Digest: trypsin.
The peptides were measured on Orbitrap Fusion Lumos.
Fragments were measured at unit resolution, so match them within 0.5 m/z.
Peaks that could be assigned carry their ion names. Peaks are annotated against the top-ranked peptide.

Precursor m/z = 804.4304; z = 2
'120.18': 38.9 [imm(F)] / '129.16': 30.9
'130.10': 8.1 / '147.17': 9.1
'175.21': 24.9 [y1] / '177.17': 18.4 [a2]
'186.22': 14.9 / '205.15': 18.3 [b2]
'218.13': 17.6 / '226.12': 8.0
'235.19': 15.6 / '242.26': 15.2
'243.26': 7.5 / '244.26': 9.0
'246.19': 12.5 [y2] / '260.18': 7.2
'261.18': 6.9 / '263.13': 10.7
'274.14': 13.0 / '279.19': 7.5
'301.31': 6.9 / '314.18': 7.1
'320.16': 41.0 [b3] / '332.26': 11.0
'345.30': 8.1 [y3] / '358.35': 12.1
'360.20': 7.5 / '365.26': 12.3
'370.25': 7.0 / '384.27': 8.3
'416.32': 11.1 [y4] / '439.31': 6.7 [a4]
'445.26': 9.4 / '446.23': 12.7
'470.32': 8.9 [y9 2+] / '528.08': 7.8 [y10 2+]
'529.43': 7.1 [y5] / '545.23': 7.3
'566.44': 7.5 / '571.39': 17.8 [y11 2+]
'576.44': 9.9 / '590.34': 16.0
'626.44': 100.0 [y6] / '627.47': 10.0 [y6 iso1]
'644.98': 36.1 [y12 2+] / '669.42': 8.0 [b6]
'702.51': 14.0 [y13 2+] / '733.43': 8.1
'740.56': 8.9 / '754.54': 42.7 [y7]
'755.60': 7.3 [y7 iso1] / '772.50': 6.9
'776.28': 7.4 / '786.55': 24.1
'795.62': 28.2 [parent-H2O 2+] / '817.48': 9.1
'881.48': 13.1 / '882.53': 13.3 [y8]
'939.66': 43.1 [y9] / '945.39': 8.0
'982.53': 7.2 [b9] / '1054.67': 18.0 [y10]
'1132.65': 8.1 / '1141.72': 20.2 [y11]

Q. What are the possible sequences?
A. GFDFSDGKKPLAVAR, almost certain, 99%